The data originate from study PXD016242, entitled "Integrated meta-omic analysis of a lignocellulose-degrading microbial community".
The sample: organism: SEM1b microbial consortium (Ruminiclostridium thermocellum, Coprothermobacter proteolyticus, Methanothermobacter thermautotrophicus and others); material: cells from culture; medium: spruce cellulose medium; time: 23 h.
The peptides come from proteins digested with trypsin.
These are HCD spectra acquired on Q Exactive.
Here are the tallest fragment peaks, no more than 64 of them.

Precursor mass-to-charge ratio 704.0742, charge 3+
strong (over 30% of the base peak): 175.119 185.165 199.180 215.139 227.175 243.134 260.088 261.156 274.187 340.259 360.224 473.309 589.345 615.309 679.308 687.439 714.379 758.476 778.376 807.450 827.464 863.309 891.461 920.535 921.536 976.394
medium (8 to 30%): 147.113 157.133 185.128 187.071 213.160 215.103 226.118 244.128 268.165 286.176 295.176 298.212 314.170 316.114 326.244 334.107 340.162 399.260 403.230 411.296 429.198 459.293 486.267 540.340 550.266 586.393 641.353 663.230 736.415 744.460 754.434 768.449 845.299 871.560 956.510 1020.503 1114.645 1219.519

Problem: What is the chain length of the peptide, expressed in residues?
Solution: 20 amino acid residues.

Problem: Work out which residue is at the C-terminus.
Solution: Lysine, K.

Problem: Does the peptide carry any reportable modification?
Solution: Negative.

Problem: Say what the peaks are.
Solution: 227.175: b2; 199.180: a2; 758.476: y7; 261.156: y2; 360.224: y3; 340.259: b3; 687.439: y6; 473.309: y4; 268.165: int. LAT-H2O; 316.114: int. AED; 871.560: y8; 399.260: int. LATL; 768.449: b7; 298.212: int. IIA; 586.393: y5; 411.296: int. LIIA; 429.198: int. IAED; 286.176: int. LAT; 147.113: y1; 314.170: int. IAE; 244.128: y2-NH3; 1114.645: y11; 326.244: int. LIV

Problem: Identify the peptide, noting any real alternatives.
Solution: LLIIAEDVEGDALATLIVNK - 98%

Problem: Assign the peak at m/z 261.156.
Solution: The ion y2 gives the peak at m/z 261.156; it corresponds to the last 2 residues (NK), charge 1+.